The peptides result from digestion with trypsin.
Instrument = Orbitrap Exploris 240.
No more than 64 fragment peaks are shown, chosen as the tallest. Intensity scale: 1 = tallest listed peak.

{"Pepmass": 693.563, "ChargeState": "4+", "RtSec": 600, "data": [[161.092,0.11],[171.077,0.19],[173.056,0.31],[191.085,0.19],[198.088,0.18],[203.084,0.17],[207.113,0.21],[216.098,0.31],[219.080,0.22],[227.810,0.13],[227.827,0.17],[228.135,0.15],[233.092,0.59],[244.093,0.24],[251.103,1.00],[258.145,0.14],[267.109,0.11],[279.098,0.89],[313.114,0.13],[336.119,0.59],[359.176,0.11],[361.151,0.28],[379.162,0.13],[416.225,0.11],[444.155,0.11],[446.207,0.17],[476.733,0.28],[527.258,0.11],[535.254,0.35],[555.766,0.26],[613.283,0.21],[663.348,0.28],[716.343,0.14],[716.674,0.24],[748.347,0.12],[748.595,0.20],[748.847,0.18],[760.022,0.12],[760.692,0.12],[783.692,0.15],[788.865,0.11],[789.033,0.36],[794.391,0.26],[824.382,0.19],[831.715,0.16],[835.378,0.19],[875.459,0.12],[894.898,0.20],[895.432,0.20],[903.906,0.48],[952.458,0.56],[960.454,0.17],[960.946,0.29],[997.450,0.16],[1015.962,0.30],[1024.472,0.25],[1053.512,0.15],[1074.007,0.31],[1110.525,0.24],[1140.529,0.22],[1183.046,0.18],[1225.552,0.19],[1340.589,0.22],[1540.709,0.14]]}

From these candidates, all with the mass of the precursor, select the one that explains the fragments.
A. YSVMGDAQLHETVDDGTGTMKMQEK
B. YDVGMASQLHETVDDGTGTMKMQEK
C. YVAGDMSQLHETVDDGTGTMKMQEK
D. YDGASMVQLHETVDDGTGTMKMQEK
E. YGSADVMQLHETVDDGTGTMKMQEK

D fits best. How many b and y ions does each candidate match? 20 for A, 21 for B, 19 for C, 26 for D and 21 for E.

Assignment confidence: 0.99
Peaks accounted for:
mz,ion
535.25,y4
663.35,y5
794.39,y6
895.43,y7
952.46,y8
476.73,y8 2+
1053.51,y9
527.26,y9 2+
1110.53,y10
555.77,y10 2+
1225.55,y11
613.28,y11 2+
1340.59,y12
1540.71,y14
835.38,y15 2+
903.91,y16 2+
960.45,y17 2+
1024.47,y18 2+
1074.01,y19 2+
760.02,y20 3+
1183.05,y21 2+
789.03,y21 3+
831.72,y23 3+
279.10,b2
336.12,b3
716.34,b13 2+
258.15,y2-H2O
894.90,y16-H2O 2+
1015.96,y18-NH3 2+
251.10,a2
173.06,internal DG
191.09,internal SM-CO
198.09,internal GAS-H2O
216.10,internal GAS
219.08,internal SM
228.14,internal VQ
244.09,internal DGA
267.11,internal HE
359.18,internal MVQ
446.21,internal SMVQ